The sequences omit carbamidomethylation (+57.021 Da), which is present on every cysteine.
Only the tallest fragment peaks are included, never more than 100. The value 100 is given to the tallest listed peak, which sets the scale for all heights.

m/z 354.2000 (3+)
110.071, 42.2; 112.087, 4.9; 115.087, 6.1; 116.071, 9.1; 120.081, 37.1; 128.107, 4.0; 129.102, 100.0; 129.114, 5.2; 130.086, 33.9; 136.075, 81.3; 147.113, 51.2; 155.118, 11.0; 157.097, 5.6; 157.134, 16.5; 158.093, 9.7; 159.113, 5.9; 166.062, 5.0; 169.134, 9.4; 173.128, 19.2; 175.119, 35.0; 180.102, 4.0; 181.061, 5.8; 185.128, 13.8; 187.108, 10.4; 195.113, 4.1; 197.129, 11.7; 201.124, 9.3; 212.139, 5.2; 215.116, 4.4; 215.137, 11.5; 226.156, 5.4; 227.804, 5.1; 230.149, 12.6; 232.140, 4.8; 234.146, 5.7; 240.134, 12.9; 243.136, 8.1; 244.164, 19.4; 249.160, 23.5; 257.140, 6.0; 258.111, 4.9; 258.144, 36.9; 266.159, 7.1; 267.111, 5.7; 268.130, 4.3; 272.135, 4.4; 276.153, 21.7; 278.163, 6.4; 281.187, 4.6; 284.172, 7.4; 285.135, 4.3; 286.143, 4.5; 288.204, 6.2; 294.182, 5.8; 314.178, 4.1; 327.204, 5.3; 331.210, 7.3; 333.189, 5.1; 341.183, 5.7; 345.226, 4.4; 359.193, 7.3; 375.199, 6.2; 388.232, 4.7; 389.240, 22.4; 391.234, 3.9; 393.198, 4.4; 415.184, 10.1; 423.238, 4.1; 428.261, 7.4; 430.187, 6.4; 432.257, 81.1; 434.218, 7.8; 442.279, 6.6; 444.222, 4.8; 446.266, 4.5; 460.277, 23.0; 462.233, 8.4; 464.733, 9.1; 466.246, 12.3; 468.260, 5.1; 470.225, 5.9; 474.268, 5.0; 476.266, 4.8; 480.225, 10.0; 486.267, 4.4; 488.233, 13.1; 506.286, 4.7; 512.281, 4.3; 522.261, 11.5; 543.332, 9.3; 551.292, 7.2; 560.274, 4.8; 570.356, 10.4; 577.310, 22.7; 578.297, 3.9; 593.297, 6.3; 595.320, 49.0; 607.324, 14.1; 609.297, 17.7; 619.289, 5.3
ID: TKEELALEK
How sure: 0.99
Precursor error: -2.8 ppm
Explained intensity: 27%
Backbone bonds with an ion: 7 of 8
From protein: Bromodomain-containing protein 2 (Brd2, Q7JJ13)
Taxon: Mus musculus
Order taken from the database: T1-K2
Labelled peaks: 129.10 [y1-H2O]; 147.11 [y1]; 258.14 [y2-H2O]; 130.09 [y1-NH3]; 460.28 [y4]; 389.24 [y3]; 276.15 [y2]; 488.23 [b4]; 230.15 [b2]; 359.19 [b3]; 470.23 [b4-H2O]; 341.18 [b3-H2O]; 212.14 [b2-H2O]; 180.10 [b3²⁺]

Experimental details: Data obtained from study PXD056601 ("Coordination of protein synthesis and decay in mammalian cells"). Source species: Mus musculus. The sample was digested using trypsin. Mass spectrometer: Orbitrap Exploris 480. Fragmentation method: HCD.